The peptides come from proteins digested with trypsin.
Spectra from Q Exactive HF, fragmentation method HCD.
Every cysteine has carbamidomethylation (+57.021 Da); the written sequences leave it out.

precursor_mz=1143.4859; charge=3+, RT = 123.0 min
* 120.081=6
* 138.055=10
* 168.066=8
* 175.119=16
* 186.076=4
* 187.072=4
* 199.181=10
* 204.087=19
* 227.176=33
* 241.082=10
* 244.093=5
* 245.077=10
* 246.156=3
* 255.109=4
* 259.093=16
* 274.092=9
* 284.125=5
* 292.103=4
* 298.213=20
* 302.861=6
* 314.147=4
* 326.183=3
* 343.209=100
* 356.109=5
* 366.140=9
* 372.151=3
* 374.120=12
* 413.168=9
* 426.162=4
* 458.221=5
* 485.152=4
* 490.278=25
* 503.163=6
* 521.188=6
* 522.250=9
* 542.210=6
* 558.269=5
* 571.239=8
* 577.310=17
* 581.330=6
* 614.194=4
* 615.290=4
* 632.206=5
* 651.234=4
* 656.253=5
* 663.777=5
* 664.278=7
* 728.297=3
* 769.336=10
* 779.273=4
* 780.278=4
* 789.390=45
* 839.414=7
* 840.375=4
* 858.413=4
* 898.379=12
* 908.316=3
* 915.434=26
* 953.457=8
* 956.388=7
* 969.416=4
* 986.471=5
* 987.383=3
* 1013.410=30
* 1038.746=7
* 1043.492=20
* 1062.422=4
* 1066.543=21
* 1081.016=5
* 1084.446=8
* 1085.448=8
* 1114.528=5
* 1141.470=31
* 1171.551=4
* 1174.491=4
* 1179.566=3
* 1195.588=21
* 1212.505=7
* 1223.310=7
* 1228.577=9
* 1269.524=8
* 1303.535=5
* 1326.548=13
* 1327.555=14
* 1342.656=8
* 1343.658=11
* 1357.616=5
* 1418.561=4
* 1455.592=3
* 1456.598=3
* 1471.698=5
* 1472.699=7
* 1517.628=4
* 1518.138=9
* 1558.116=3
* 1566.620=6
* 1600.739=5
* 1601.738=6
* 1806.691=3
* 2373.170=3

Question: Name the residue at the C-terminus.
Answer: That is arginine (R).

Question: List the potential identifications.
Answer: {"ILAPGEEENLEFEEDEEEGGAGAGS[+79.9663]PDSFPAR": "secure"}

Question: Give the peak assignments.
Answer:
343.209 → y3
789.390 → y7
227.176 → b2
1141.470 → y11
1013.410 → y9
915.434 → y9-H3PO4
490.278 → y4
1066.543 → b10
1195.588 → b11
1043.492 → y11-H3PO4
298.213 → b3
577.310 → y5
175.119 → y1
259.093 → int(EE)
1327.555 → y14 isotope
1326.548 → y14
374.120 → int(EED)
1343.658 → b12 isotope
245.077 → int(ED)
199.181 → a2
241.082 → int(EE-H2O)
1228.577 → y14-H3PO4
413.168 → int(PGEE)
522.250 → y11-H3PO4 2+
1085.448 → y10 isotope
571.239 → y11 2+
1342.656 → b12
1084.446 → y10
1269.524 → y13
953.457 → b9
839.414 → b8
956.388 → y8
664.278 → y14 2+ isotope
1212.505 → y12
1472.699 → b13 isotope
581.330 → b6
503.163 → int(EEDE)
521.188 → int(FEED)
120.081 → Imm-F
1566.620 → y16-H2O
542.210 → int(PGEEE)
1601.738 → b14 isotope
986.471 → y10-H3PO4
458.221 → y9-H3PO4 2+
1600.739 → b14
1471.698 → b13
1357.616 → y15-H3PO4
1114.528 → y12-H3PO4
663.777 → y14 2+
356.109 → int(EED-H2O)
284.125 → int(PGE)
656.253 → int(PGEEEN)
244.093 → int(EN)
1171.551 → y13-H3PO4
187.072 → int(GE)
858.413 → y8-H3PO4
1456.598 → y15 isotope
1455.592 → y15
728.297 → y15 2+
326.183 → y3-NH3
246.156 → y2

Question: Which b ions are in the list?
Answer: b2, b3, b6, b8, b9, b10, b11, b12, b13 and b14.